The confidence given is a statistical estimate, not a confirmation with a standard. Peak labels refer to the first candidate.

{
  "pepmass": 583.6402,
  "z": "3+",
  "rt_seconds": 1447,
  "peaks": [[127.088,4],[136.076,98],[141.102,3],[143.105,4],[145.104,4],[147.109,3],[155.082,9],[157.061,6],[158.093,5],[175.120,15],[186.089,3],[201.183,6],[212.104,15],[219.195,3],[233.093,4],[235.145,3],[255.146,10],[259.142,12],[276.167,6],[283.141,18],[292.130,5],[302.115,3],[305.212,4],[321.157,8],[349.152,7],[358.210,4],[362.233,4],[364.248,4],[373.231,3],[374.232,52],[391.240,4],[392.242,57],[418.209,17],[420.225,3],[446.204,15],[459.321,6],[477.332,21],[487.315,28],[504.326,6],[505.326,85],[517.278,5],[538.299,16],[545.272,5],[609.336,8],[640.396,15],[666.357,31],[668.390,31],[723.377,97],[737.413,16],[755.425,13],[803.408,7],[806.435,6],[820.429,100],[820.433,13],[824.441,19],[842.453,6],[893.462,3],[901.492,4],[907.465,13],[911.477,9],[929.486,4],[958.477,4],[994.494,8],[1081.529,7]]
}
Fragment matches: y1 = 175.120 | y2 = 276.167 | y4 = 538.299 | y5 = 609.336 | y6 = 666.357 | y7 = 723.377 | y8 = 820.429 | y9 = 907.465 | y10 = 994.494 | y11 = 1081.529 | b1 = 392.242 | b2 = 505.326 | b3 = 668.390 | b4 = 755.425 | b5 = 842.453 | b6 = 929.486 | y1-NH3 = 158.093 | y2-NH3 = 259.142 | y3-NH3 = 358.210 | y8-NH3 = 803.408 | b2-H2O = 487.315 | b4-H2O = 737.413 | b5-H2O = 824.441 | b6-H2O = 911.477 | a1 = 364.248 | a2 = 477.332 | a3 = 640.396 | a6 = 901.492 | int. PG-CO = 127.088 | int. PG = 155.082 | int. GGA = 186.089 | int. PGG = 212.104 | int. PGGA = 283.141 | int. GAY = 292.130 | int. GGAY = 349.152 | int. PGGAY = 446.204 | int. PGGAYV = 545.272 | imm. Y = 136.076 | intact tag = 305.212
Hits:
1) (+304.21)-SLYSSSPGGAYVTR 99%
Modified residues: an iTRAQ 8-plex tag on the N-terminus
Chemical formula: C70[13C]7H121N20[15N]O25
Monoisotopic mass: 1747.9048 Da
Error: -3.4 ppm
Matched intensity: 82%
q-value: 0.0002
Protein match: Vimentin (Vim, P20152)
Position in protein: 51-64
Neutral mass: 1747.899 Da

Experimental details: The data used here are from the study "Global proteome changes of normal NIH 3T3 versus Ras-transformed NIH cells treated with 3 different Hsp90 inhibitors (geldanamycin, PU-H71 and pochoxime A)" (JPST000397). Organism of origin: Mus musculus. Digestion enzyme: trypsin. The instrument used was TripleTOF 5600.